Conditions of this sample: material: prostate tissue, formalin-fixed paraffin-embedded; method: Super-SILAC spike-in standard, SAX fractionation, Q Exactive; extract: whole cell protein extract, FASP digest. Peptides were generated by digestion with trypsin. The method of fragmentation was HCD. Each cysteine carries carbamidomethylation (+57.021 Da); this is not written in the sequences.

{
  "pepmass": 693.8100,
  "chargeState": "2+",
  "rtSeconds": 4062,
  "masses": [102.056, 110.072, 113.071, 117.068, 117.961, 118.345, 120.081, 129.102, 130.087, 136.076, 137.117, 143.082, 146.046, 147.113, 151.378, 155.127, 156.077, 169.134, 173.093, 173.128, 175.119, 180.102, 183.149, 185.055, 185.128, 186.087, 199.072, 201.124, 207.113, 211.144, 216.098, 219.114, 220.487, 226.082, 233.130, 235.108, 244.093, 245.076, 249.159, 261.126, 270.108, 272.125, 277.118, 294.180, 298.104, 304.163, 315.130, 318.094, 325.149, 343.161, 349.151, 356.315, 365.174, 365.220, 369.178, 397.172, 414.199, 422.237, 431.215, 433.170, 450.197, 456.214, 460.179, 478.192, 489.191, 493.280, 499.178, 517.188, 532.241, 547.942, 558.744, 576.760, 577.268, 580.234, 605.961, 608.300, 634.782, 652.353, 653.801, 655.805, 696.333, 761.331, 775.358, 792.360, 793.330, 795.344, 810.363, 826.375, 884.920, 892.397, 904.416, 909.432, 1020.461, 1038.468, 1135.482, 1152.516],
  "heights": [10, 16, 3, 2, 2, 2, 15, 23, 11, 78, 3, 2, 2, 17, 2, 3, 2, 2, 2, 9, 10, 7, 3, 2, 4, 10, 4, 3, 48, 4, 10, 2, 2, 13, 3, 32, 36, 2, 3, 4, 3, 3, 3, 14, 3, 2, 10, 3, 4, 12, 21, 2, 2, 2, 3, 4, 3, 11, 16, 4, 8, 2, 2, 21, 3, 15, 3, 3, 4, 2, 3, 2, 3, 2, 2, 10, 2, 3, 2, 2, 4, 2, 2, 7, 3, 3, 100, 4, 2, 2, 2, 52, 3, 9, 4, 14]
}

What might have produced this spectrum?
YANEVN[Deamidated]SDAGAFK
Certainty: 99%

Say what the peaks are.
y8 810.363, immonium Y 136.076, y9 909.432, a2 207.113, NE internal 244.093, b2 235.108, y1-H2O 129.102, b4 478.192, b3 349.151, y1 147.113, y5 493.280, immonium F 120.081, y2 294.180, y11 1152.516, NE-H2O internal 226.082, NEV internal 343.161, y4 422.237, y1-NH3 130.087, NE-CO internal 216.098, ANE internal 315.130, immonium E 102.056, y6 608.300, AN internal 186.087, y10 1038.468, a4 450.197, y8-H2O 792.360, NEV-H2O internal 325.149, y8-NH3(2+) 397.172, y11-NH3 1135.482, b5 577.268, y10-H2O 1020.461, N[Deamidated]SD internal 318.094, ANEV internal 414.199, y8-NH3 793.330, b4-H2O 460.179, y3 365.220, AF internal 219.114, y9-NH3 892.397, y11(2+) 576.760

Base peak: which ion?
m/z 810.363 is y8: the last 8 residues (NSDAGAFK), charge 1+.

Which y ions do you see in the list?
y1, y2, y3, y4, y5, y6, y8, y9, y10 and y11.